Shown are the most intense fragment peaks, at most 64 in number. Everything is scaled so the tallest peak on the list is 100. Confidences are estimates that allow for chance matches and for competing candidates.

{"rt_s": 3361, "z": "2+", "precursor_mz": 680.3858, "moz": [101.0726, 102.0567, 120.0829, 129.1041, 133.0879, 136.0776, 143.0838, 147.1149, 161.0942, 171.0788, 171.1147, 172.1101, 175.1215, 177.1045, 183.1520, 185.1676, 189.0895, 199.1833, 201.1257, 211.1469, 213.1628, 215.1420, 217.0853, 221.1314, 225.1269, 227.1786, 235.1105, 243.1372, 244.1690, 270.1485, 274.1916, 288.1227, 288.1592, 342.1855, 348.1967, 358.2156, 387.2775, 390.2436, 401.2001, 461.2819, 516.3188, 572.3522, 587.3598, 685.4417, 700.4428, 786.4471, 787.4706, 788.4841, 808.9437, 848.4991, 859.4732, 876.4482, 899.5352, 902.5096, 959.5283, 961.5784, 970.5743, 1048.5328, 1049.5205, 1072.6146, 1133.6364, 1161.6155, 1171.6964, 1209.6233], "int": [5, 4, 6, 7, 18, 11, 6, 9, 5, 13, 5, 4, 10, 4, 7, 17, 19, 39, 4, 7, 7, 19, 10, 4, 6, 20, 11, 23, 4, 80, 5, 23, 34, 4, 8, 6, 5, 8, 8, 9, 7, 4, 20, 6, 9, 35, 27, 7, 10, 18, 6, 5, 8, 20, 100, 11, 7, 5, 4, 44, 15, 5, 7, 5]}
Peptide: STVIGN[Deamidated]SIAEIVR (confidence 0.99)
PTMs: deamidation on N6; Precursor error: +12.1 ppm; Backbone bonds with an ion: 11 of 12; Source protein: Arginine--tRNA ligase (argS, A0AAW8RDA5); Organism: Carnobacterium divergens
Assigned peaks: {"immonium E": 102.0567, "a2": 161.0942, "b2-H2O": 171.0788, "int(IG)": 171.1147, "y1": 175.1215, "int(VI-CO)": 185.1676, "b2": 189.0895, "int(TV)": 201.1257, "int(VI)": 213.1628, "int(EI-CO)": 215.1420, "int(EI-H2O)": 225.1269, "int(EI)": 243.1372, "b3-H2O": 270.1485, "y2": 274.1916, "b3": 288.1592, "y3": 387.2775, "y4": 516.3188, "y5": 587.3598, "y6": 700.4428, "y7": 787.4706, "y8": 902.5096, "y9": 959.5283, "y10": 1072.6146}

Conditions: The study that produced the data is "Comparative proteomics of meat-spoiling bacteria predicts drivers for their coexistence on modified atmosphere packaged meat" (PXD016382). The sample: material: bacterial cells; medium: meat simulation medium; time: exponential growth phase. The proteins had been digested by trypsin. Instrument = Q Exactive HF-X; fragmentation = HCD.